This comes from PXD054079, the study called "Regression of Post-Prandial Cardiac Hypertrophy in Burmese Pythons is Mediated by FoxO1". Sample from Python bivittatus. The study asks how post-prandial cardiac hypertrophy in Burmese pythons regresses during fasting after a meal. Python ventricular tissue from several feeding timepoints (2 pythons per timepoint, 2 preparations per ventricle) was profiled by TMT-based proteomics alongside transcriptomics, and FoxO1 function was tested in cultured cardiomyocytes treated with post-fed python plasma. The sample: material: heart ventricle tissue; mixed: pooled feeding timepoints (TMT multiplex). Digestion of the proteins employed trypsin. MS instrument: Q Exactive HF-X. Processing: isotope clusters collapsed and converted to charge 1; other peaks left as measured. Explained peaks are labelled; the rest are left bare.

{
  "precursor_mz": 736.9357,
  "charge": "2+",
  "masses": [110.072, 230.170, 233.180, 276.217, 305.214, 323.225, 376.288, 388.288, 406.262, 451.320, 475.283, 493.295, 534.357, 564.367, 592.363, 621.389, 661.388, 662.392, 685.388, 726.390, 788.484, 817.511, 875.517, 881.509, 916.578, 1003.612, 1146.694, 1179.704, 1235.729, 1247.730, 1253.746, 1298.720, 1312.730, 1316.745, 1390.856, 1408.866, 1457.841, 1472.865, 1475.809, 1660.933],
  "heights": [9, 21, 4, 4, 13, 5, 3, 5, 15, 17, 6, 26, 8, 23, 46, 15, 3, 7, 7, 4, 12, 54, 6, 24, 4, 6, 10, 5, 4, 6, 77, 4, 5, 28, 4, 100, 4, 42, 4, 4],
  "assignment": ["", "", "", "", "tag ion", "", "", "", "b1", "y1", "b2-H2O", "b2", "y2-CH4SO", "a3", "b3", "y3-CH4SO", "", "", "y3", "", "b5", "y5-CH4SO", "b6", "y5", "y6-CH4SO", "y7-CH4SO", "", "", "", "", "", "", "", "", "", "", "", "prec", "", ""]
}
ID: (tmtpro)-TSVPVSM(ox)K(tmtpro)
Confidence: 0.99
Modified residues: a TMTpro tag on the N-terminus, oxidation on M7 and a TMTpro tag on K8; Explained intensity: 50%; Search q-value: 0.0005; Source protein: Ankyrin-3 isoform X22 (ANK3, A0A9F5N0V8); Neutral mass: 1471.857 Da; Stretches of unproven order: P4-V5